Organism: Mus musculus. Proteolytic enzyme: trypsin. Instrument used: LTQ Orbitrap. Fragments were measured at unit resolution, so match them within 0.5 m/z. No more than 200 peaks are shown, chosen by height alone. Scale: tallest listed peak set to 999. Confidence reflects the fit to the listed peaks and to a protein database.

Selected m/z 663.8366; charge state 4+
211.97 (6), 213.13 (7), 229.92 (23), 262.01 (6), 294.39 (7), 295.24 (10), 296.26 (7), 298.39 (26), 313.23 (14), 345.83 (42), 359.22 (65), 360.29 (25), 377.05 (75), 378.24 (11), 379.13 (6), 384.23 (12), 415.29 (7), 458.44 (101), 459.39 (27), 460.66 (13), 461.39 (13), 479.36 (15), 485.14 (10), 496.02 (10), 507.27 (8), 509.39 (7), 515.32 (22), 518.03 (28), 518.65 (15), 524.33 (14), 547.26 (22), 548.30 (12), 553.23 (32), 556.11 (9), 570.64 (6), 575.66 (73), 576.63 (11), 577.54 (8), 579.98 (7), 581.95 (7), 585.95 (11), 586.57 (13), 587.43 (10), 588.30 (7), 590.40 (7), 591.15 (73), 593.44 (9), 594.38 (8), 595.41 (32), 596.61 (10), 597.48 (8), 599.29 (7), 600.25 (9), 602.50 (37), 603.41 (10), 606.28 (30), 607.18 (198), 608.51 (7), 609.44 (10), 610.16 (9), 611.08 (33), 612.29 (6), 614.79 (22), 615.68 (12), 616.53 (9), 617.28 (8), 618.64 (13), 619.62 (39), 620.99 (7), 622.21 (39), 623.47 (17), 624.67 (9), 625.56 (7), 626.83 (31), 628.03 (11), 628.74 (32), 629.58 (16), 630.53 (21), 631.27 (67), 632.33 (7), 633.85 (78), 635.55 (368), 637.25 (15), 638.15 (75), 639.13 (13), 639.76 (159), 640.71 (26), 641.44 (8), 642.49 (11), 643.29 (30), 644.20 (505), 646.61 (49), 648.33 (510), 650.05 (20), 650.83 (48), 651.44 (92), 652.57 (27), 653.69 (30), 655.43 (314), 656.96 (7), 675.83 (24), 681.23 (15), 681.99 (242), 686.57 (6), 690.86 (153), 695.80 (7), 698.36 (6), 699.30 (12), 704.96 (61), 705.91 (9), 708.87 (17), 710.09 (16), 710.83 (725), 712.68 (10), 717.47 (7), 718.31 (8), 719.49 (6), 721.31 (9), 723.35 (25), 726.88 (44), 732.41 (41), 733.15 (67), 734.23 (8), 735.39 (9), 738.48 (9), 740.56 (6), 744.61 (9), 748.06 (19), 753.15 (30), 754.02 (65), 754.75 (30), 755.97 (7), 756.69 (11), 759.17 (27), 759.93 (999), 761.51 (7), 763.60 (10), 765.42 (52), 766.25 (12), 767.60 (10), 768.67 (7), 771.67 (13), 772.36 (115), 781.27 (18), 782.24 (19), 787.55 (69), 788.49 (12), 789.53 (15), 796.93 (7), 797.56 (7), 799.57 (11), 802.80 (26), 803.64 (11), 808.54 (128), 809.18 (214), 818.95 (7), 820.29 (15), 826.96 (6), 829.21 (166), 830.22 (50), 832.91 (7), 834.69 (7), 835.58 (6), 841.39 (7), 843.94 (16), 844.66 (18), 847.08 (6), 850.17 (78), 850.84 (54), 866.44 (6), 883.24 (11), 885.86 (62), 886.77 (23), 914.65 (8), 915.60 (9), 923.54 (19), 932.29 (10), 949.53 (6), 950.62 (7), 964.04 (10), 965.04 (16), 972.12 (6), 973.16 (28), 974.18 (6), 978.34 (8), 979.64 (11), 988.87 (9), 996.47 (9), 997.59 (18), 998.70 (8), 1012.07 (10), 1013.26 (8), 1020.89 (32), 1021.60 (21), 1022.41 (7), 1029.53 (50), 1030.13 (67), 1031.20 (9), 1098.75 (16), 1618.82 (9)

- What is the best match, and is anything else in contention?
  1. DNM(+15.99)FSGSKINYTEDRAVLHVALR (almost certain, 99%)

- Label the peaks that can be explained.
  359.22 [y(3)], 377.05 [b(3)], 378.24 [b(3) M+1], 458.44 [y(4)], 459.39 [y(4) M+1], 518.03 [y(9)++], 595.41 [y(5)], 596.61 [y(5) M+1], 611.08 [b(5)], 639.76 [y(11)++], 690.86 [y(12)++], 710.83 [y(19)+++], 772.36 [y(13)++], 808.54 [y(21)+++], 829.21 [y(14)++], 973.16 [b(17)++], 1021.60 [y(18)++], 1029.53 [b(18)++]